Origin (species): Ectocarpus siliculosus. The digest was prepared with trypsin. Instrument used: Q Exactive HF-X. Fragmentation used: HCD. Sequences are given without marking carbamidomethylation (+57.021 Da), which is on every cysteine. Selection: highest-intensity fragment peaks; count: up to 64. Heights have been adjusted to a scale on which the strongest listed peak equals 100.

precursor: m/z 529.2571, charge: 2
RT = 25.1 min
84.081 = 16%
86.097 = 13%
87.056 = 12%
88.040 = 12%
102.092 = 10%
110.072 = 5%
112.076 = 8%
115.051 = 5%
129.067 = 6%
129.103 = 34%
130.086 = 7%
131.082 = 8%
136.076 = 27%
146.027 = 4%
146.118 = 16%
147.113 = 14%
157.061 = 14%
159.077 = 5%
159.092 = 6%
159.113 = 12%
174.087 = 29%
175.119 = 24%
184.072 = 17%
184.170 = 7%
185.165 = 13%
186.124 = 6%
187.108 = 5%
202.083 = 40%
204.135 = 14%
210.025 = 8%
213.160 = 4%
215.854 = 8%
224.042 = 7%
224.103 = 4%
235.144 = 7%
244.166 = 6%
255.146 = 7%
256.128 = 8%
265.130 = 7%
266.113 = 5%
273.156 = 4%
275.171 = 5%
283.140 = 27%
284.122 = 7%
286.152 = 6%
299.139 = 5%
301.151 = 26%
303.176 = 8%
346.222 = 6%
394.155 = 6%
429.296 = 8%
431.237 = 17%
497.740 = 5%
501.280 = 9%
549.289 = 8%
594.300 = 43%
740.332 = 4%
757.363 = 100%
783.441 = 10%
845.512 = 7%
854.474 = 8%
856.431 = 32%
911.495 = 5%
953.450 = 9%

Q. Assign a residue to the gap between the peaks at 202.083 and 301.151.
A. That is a gap of 99.068, so it matches valine (V) (residue mass 99.068).

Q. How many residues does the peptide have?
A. The peptide has 8 residues.

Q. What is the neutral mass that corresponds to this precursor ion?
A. It is 1056.500 Da, since (m/z − 1.00728) × 2 gives that value.

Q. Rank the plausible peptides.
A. NSVYYQQR [secure, 99%]

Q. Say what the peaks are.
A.
87.056: a1
136.076: imm. Y
159.113: internal SV-CO
174.087: a2
175.119: y1
184.072: b2-H2O
187.108: internal SV
202.083: b2
273.156: a3
283.140: b3-H2O
284.122: b3-NH3
286.152: y2-NH3
301.151: b3
303.176: y2
431.237: y3
594.300: y4
740.332: y5-NH3
757.363: y5
856.431: y6

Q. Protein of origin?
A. Uncharacterized protein (Esi_0019_0147, D8LHA9), residues 53 to 60.